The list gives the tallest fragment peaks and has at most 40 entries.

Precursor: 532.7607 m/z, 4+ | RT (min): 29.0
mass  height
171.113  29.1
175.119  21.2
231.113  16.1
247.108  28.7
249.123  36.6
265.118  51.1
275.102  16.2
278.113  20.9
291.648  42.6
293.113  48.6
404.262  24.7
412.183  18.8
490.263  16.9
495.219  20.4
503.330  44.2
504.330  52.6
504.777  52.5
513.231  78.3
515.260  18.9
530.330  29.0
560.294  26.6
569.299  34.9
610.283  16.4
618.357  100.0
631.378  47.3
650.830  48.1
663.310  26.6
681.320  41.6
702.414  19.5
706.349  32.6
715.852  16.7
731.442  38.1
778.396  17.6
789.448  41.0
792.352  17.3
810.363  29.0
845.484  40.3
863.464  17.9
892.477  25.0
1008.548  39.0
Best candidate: EDGKTPAEYEYNIDVTRK
Confidence: 0.90
PTMs: none
Monoisotopic mass: 2127.0120 Da
Share of listed intensity explained: 60%
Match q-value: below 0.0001
Protein's organism: Cupriavidus necator
Observed mass: 2127.014 Da
Order taken from the database: E1-E8, T16-K18
Ion assignments: 404.26 (y3), 503.33 (y4), 618.36 (y5), 731.44 (y6), 845.48 (y7), 1008.55 (y8), 504.78 (y8^2), 569.30 (y9^2), 650.83 (y10^2), 560.29 (y9-H2O^2), 706.35 (y11-H2O^2), 412.18 (b4-H2O), 513.23 (b5-H2O), 610.28 (b6-H2O), 681.32 (b7-H2O), 810.36 (b8-H2O), 265.12 (internal EY-CO), 275.10 (internal EY-H2O), 278.11 (internal YN), 293.11 (internal EY)
Further peaks fit a co-eluting peptide: EFSATAAAAVK (2+), giving 530.33 (y6), 631.38 (y7), 702.41 (y8), 789.45 (y9)

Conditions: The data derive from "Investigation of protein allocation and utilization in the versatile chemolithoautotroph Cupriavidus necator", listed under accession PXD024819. The biological source of the sample is Cupriavidus necator H16. Conditions of this sample: strain: H16 (DSM 428); genome: GCA_000009285.2; material: whole cells; setting: chemostat steady state; medium: minimal medium, ammonium limitation (fructose carbon source); dilution rate: 0.25 per hour. The protease used was trypsin. Fragment spectra were generated by HCD and measured on Q Exactive HF.